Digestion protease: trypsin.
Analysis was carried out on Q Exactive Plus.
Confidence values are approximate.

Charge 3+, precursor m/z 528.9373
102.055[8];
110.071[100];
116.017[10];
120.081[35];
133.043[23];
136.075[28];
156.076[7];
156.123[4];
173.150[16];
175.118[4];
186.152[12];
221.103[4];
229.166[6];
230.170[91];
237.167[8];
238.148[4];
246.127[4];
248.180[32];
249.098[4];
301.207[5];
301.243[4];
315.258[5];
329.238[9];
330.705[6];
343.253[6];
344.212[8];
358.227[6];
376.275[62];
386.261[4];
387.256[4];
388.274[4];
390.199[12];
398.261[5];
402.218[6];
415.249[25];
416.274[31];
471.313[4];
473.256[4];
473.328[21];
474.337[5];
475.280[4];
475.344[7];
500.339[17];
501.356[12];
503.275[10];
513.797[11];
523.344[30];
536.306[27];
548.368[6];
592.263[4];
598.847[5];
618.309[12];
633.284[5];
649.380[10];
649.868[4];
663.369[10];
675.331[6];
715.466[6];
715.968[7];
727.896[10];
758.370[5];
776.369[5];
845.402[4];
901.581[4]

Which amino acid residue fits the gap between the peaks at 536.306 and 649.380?
Gap: 113.074 | Match: leucine or isoleucine (L/I) | Residue mass: 113.084

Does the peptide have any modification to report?
Yep: a TMT 6/10/11-plex tag on the N-terminus, carbamidomethylation on C1, carbamidomethylation on C6, carbamidomethylation on C8 and a TMT 6/10/11-plex tag on K9.

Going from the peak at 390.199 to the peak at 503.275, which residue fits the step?
Gap: 113.076 | Match: leucine or isoleucine (L/I) | Residue mass: 113.084

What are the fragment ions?
- 230.17: intact tag
- 376.28: y1
- 536.31: y2
- 133.04: immonium C(cam)
- 618.31: b3
- 390.20: b1
- 649.38: y3
- 503.28: b2
- 675.33: b4
- 758.37: b5-H2O
- 776.37: b5

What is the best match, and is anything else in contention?
(tmt)-C(cam)IDGTC(cam)LC(cam)K(tmt) 99%

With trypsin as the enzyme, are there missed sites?
It has none.

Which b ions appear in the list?
b1, b2, b3, b4 and b5.

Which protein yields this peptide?
Complement factor I (CFI, A0A3Q1MIF4), residues 93 to 101.

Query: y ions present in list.
y1, y2 and y3.